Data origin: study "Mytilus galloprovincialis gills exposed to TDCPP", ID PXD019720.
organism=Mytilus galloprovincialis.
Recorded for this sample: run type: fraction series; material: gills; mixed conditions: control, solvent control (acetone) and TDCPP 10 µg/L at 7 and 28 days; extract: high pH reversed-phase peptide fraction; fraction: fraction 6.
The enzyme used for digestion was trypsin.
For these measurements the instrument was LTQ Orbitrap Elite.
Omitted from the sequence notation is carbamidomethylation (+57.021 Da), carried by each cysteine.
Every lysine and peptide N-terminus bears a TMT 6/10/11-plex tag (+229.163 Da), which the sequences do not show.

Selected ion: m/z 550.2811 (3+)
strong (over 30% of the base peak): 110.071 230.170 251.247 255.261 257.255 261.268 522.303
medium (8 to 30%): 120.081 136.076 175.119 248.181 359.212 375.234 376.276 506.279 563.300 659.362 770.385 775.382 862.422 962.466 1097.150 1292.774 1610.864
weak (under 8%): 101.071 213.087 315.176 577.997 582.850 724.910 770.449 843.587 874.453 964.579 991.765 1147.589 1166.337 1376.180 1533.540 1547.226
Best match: EFGPDSQHFLSR
Confidence: very high
PTMs: only the fixed ones
Molecular formula: C71[13C]4H110N19[15N]O22
Share of listed intensity explained: 35%
Bond coverage: 8 of 11
Species: Mytilus galloprovincialis
Precursor neutral mass: 1647.821 Da
Peaks accounted for: 110.071 is immonium H; 230.170 is whole tag; 522.303 is y4; 775.382 is b5; 563.300 is b3; 120.081 is immonium F; 659.362 is y5; 175.119 is y1; 375.234 is y3; 359.212 is b1; 506.279 is b2; 101.071 is immonium Q; 874.453 is y7